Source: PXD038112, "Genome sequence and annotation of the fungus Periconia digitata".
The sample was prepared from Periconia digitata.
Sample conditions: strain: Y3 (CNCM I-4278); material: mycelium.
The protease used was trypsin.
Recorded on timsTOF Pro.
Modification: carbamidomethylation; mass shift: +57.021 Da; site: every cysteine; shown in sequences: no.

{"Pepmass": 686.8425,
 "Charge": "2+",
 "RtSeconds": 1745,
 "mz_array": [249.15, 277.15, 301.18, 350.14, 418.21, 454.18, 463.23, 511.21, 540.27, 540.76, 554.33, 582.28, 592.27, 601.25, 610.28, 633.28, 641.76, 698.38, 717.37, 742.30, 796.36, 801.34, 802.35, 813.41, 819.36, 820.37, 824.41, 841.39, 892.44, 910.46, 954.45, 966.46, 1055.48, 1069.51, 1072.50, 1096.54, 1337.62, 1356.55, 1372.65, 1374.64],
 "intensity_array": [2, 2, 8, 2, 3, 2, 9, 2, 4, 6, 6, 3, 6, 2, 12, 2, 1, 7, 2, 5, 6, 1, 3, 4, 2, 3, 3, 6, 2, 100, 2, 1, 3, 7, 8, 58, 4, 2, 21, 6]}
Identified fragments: 301.18 (y3) | 554.33 (y6) | 698.38 (y8) | 813.41 (y9) | 910.46 (y10) | 1096.54 (y11) | 277.15 (b2) | 463.23 (b3) | 819.36 (b7) | 1072.50 (b10) | 892.44 (y10-H2O) | 540.27 (y11-NH3 2+) | 801.34 (b7-H2O) | 249.15 (a2) | 511.21 (PDGSPG internal)
Peptide: LYWPDGSPGVPGK
Est. probability: 99%
Mods: none
Mass error: -8.6 ppm
Measured neutral mass: 1371.670 Da
Order taken from the database: L1-Y2, G6-S7, P8-V10, P11-K13